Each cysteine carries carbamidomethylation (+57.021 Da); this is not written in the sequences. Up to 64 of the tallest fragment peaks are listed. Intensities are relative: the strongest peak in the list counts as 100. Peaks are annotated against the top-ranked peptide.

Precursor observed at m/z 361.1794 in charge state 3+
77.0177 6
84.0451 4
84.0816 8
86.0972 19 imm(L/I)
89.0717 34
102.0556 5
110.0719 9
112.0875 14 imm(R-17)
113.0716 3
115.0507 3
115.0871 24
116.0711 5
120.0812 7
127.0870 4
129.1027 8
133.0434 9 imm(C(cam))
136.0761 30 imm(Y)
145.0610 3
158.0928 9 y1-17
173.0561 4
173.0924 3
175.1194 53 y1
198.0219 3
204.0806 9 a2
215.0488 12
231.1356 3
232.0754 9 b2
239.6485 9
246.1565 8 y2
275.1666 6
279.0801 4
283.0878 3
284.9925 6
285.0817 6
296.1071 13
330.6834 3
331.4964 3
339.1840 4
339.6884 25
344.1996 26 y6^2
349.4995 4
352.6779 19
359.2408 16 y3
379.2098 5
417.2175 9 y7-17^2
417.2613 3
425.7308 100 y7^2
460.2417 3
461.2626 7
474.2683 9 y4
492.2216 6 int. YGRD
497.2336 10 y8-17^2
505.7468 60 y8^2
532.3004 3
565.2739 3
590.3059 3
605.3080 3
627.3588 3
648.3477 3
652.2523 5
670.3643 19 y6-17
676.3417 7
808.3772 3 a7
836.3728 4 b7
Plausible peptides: {"ACYGRDLAR": "99%"}
PTMs: only the fixed ones
Formula: C44H72N16O14S
Matched intensity: 59%
Cleavages seen: 7 of 8
Protein match: DNA-directed RNA polymerase subunit beta' (rpoC, A0A0S4KU45)
Neutral mass: 1080.516 Da

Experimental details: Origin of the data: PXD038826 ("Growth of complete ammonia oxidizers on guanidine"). The sample originates from Candidatus Nitrospira inopinata. The peptides come from proteins digested with trypsin. These are HCD spectra acquired on Q Exactive HF.